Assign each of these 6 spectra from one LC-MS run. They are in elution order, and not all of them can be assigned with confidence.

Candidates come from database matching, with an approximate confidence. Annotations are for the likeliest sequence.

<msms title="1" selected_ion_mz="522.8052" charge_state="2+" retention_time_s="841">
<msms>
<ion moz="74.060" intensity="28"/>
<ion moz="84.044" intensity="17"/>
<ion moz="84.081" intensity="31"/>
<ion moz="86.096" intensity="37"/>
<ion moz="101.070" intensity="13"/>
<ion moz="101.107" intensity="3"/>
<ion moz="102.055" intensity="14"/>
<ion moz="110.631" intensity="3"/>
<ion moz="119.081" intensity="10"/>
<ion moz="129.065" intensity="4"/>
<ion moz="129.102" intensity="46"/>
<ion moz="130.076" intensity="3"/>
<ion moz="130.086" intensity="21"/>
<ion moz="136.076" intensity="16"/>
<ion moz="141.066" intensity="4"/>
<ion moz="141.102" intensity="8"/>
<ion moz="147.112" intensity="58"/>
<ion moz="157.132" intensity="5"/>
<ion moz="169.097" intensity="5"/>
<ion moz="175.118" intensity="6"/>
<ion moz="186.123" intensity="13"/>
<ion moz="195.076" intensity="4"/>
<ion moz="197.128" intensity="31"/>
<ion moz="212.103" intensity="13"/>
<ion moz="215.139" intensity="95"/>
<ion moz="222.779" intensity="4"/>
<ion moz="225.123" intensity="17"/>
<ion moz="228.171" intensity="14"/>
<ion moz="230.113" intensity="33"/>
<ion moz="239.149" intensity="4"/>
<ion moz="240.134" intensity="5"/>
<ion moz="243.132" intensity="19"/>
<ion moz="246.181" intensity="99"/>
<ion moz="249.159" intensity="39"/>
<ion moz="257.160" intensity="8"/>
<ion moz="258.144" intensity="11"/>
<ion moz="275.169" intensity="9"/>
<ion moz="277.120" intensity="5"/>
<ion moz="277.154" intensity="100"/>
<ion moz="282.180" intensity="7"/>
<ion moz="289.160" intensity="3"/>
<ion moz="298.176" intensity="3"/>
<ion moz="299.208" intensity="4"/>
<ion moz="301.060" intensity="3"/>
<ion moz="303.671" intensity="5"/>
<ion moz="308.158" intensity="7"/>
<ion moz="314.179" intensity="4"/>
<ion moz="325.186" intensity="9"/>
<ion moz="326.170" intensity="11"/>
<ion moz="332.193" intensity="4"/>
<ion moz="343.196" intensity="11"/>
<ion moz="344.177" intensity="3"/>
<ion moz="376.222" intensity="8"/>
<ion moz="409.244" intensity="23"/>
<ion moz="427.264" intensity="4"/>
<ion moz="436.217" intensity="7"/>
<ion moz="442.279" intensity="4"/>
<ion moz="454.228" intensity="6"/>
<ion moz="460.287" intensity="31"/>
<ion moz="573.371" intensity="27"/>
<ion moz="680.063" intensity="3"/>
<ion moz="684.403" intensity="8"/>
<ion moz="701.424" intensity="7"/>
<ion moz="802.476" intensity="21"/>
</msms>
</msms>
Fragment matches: {"y1+": 147.112, "y2+": 275.169, "y3+": 460.287, "y4+": 573.371, "y5+": 701.424, "y6+": 802.476, "b2+": 243.132, "b3+": 344.177, "y1-H2O+": 129.102, "y1-NH3+": 130.086, "y2-H2O+": 257.160, "y2-NH3+": 258.144, "y5-NH3+": 684.403, "b2-H2O+": 225.123, "b3-H2O+": 326.170, "b4-H2O+": 454.228, "a1+": 102.055, "a2+": 215.139, "int. LTQ-H2O": 325.186, "int. LTQ": 343.196, "int. QIK(cam)": 427.264, "imm T": 74.060, "imm E-H2O": 84.044, "imm K-NH3": 84.081, "imm L/I": 86.096, "imm Q": 101.070, "imm K": 101.107}
Call: ELTQIK(cam)QK 0.75

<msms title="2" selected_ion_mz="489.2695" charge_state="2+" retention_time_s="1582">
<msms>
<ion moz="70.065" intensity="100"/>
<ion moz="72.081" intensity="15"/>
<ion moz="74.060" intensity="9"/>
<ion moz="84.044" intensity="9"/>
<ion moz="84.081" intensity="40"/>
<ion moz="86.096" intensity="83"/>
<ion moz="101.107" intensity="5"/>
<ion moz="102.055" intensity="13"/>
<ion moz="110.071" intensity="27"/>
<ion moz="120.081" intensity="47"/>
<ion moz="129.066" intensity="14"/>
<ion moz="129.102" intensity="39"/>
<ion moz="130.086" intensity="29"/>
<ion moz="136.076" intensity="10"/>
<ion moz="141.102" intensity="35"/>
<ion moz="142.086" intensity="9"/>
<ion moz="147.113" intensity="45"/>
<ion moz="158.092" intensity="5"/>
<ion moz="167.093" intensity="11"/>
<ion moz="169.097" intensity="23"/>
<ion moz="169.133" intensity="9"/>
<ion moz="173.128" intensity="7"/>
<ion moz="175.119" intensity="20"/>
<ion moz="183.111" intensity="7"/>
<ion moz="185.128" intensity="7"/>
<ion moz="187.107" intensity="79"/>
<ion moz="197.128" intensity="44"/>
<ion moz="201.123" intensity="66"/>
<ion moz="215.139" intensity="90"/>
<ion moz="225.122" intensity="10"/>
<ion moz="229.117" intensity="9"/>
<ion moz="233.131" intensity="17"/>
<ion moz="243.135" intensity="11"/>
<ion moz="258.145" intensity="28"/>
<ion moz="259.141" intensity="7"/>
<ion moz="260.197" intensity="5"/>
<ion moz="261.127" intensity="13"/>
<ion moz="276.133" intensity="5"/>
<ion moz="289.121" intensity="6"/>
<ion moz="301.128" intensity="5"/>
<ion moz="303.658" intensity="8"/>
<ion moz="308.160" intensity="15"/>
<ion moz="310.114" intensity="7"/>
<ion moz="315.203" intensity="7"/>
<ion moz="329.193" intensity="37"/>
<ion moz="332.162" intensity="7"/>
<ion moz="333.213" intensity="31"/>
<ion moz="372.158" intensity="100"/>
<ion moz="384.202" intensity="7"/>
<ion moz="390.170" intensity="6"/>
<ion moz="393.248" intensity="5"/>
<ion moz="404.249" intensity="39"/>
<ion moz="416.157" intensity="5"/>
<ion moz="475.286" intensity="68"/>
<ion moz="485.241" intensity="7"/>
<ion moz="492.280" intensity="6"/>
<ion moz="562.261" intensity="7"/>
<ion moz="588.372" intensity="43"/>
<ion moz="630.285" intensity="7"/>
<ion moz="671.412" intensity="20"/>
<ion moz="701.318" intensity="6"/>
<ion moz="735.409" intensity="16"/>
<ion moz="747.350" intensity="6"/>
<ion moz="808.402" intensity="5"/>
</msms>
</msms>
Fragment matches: {"y1+": 147.113, "y2+": 333.213, "y3+": 404.249, "y4+": 475.286, "y5+": 588.372, "y6+": 735.409, "b2+": 243.135, "b3+": 390.170, "y1-H2O+": 129.102, "y1-NH3+": 130.086, "y2-H2O+": 315.203, "y6-CH4SO+": 671.412, "b2-H2O+": 225.122, "b3-H2O+": 372.158, "b4-H2O+": 485.241, "a1+": 102.055, "a2+": 215.139, "int. M(ox)LA": 332.162, "imm E-H2O": 84.044, "imm K-NH3": 84.081, "imm L/I": 86.096, "imm K": 101.107}
Call: EIM(ox)LAAK(cm)K 0.75

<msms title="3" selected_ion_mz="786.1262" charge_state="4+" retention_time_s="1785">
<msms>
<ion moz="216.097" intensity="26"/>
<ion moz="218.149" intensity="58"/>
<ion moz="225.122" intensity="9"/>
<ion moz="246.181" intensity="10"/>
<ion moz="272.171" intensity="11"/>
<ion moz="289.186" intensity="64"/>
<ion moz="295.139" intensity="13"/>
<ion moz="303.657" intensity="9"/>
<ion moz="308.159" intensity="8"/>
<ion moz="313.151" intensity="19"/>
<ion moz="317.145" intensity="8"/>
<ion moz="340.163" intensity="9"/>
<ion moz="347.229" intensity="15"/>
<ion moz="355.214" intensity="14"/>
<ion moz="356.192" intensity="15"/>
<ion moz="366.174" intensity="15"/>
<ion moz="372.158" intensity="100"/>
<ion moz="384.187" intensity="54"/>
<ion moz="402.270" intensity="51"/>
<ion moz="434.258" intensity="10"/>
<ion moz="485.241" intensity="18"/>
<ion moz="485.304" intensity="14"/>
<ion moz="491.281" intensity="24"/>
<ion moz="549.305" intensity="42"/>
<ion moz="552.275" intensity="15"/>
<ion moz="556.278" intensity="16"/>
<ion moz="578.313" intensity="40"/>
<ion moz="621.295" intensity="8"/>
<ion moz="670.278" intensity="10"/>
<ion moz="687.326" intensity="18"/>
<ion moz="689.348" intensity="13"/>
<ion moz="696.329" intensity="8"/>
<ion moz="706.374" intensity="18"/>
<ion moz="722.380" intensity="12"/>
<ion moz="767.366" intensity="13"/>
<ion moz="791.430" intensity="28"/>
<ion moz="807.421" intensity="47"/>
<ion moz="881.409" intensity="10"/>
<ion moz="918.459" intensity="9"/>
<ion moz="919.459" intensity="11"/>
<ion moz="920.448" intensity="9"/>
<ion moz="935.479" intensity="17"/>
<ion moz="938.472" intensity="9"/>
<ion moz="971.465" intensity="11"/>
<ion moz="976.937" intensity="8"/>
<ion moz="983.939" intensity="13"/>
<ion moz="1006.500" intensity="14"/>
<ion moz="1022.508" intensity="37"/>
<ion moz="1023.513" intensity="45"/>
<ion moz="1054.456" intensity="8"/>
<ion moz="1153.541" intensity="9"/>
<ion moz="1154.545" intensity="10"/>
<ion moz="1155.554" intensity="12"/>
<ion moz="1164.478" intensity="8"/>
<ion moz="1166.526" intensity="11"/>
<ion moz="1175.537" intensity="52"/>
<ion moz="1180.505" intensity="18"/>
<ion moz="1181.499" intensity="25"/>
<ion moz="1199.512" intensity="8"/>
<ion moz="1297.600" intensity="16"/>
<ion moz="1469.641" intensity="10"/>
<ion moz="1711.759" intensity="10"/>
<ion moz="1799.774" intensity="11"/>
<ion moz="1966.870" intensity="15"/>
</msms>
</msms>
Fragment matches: -
Call: no confident match

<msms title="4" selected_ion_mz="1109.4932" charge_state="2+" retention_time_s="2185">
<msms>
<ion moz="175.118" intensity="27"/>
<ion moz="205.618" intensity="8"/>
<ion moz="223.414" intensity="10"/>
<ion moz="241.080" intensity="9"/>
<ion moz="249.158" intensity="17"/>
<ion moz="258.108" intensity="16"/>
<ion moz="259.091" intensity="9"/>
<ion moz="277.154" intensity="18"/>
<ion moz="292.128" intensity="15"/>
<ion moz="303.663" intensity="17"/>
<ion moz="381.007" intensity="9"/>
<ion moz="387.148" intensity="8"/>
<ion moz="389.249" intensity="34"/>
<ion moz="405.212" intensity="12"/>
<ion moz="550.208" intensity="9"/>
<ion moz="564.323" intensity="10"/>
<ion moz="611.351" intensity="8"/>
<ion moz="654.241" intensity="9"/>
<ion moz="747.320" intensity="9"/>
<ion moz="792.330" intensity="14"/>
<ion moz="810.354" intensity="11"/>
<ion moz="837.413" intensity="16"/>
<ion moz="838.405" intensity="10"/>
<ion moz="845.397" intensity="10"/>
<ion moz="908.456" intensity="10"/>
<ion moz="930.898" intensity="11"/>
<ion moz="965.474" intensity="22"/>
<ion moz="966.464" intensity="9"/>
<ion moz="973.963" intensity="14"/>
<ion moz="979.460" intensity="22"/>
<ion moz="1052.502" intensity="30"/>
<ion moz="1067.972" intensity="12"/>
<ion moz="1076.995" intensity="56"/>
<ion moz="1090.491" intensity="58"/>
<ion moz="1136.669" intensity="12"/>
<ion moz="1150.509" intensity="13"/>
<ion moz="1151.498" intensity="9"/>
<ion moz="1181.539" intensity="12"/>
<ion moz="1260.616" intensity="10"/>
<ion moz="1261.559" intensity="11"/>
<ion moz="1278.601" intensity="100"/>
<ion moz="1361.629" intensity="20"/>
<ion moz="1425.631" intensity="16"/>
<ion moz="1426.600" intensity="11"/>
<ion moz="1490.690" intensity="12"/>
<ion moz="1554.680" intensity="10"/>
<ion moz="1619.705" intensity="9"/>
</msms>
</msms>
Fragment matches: {"y4+": 564.323, "y7+": 837.413, "y8+": 908.456, "y9+": 965.474, "y10+": 1052.502, "y11+": 1181.539, "y12+": 1278.601, "y13+": 1425.631, "y14+": 1554.680, "b2+": 277.154, "b3+": 405.212, "b6+": 792.330, "y12-NH3+": 1261.559, "y13-CH4SO+": 1361.629, "a2+": 249.158, "int. QEE": 387.148, "int. YQEE": 550.208}
Call: IYQEEEM(ox)PESGAGSEFNRK as its M+1 isotope 0.99

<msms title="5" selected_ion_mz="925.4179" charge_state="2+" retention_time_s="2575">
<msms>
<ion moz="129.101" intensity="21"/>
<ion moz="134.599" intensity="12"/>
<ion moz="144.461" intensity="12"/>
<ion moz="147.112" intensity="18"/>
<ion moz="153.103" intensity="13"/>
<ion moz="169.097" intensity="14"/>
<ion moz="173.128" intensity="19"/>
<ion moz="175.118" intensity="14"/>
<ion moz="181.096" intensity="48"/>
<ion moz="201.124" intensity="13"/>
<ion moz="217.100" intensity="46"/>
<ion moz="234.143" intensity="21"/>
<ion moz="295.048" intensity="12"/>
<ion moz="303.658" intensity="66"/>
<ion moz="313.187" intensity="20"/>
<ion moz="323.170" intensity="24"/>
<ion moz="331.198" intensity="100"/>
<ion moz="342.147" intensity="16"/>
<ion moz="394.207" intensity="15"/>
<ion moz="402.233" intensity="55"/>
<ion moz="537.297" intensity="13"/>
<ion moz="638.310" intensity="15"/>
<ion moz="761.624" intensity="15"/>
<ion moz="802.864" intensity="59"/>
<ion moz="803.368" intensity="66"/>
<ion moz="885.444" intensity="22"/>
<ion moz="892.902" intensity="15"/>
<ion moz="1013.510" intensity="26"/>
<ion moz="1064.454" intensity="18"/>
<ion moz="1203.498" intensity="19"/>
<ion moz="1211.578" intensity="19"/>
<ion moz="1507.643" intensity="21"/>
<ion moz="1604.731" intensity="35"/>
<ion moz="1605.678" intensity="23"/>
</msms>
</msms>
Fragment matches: {"y1+": 147.112, "y2+": 234.143, "y3+": 331.198, "y4+": 402.233, "y10+": 1064.454, "y15+": 1604.731, "y15++": 802.864, "b3+": 342.147, "y1-H2O+": 129.101, "y3-H2O+": 313.187, "b2-CH4SO+": 181.096, "a2+": 217.100, "int. AP": 169.097, "int. PPQ": 323.170, "int. PPQA": 394.207, "y15++ M+1": 803.368}
Call: M(ox)PPPQAFTC(cam)NTADAPSK as its M+1 isotope 0.90

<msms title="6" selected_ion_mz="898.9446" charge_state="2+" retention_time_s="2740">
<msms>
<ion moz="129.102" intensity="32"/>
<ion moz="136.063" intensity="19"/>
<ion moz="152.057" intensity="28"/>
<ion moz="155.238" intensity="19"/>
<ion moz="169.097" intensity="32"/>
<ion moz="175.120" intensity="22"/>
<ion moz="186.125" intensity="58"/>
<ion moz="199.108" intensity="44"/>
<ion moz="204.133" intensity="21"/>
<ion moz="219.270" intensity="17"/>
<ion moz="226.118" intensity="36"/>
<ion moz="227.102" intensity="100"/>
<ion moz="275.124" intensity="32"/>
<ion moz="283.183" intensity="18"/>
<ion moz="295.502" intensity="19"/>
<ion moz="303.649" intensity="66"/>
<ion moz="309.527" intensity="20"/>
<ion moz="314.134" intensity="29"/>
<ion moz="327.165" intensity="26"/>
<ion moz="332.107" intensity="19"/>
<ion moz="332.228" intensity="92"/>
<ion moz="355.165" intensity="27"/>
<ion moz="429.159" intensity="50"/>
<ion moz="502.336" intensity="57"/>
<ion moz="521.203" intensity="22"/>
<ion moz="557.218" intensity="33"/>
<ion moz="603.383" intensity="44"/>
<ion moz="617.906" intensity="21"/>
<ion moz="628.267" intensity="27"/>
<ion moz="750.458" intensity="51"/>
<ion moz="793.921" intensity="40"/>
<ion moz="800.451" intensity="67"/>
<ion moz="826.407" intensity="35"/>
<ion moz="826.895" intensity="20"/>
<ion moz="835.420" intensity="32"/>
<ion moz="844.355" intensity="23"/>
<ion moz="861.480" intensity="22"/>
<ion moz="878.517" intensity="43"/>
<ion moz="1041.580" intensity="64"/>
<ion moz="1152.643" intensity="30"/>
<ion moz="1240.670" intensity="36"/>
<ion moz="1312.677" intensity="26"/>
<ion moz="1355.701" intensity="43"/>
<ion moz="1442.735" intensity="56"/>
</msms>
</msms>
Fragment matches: {"y1+": 204.133, "y2+": 332.228, "y4+": 502.336, "y5+": 603.383, "y6+": 750.458, "y7+": 878.517, "y8+": 1041.580, "y10+": 1240.670, "y11+": 1355.701, "y12+": 1442.735, "b3+": 226.118, "b4+": 355.165, "b6+": 557.218, "b7+": 628.267, "y1-H2O+": 186.125, "y7-NH3+": 861.480, "y14-NH3++": 826.407, "a4+": 327.165, "int. PE-CO": 199.108, "int. PE": 227.102, "int. PES": 314.134, "int. ESD": 332.107}
Call: AGPESDAQYQFTGIKK(cam) 0.40; else AGPESDAQYQFTGIK(cam)K 0.35
The doubt is over which residue is modified.

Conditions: Organisms in this study: Caenorhabditis elegans and Homo sapiens. The enzyme used for digestion was trypsin. How were the spectra acquired? On Q Exactive HF, using HCD.